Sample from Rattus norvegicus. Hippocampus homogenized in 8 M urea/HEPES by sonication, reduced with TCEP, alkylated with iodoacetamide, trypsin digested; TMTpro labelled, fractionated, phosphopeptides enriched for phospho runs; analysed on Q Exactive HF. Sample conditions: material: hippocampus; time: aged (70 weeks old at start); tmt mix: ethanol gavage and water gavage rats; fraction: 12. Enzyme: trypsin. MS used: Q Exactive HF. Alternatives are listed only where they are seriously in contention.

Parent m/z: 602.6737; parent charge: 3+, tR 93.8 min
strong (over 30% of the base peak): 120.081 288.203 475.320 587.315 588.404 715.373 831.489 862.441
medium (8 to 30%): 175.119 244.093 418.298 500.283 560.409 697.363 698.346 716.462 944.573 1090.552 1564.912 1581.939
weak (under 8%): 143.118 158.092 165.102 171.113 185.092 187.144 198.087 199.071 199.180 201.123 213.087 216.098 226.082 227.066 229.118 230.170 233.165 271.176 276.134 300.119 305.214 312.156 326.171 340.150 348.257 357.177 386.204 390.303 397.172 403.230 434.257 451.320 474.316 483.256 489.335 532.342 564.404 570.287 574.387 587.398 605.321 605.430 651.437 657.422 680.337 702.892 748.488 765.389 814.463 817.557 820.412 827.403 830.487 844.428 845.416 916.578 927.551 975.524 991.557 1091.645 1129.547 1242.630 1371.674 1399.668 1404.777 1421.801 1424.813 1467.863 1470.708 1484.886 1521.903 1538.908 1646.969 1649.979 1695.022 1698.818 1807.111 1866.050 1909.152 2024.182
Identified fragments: 120.081 imm F; 143.118 int(GL-CO); 158.092 y1-NH3; 171.113 int(GL); 175.119 y1; 185.092 int(SP); 198.087 int(QS-H2O); 201.123 int(DL-CO); 213.087 int(PD); 216.098 int(QS); 229.118 int(DL); 244.093 int(QD); 271.176 y2-NH3; 276.134 int(FQ); 288.203 y2; 300.119 int(SPD); 305.214 cleaved tag; 326.171 int(PDL); 357.177 int(LQD); 386.204 y3-NH3; 390.303 a1; 403.230 y3; 418.298 b1; 475.320 b2; 483.256 y4-NH3; 500.283 y4; 560.409 a3; 570.287 y5-NH3; 587.315 y5; 588.404 b3; 697.363 y6-H2O; 698.346 y6-NH3; 715.373 y6; 716.462 b4; 814.463 b5-NH3; 831.489 b5; 844.428 y7-H2O; 845.416 y7-NH3; 862.441 y7; 916.578 a6; 927.551 b6-NH3; 944.573 b6; 975.524 y8; 1090.552 y9; 1091.645 b7
Proposed peptide: (+304.21)-LGLQDLFQSPDLR - confident
Mods: a TMTpro tag on the N-terminus; Calculated mass: 1805.0008 Da; Precursor mass error: -0.8 ppm; Backbone bonds with an ion: 12 of 12; From protein: Serpin family F member 2 (Serpinf2, A0A8I6AQI7); Position in protein: 424-436; Taxon: Rattus norvegicus; Order taken from the database: none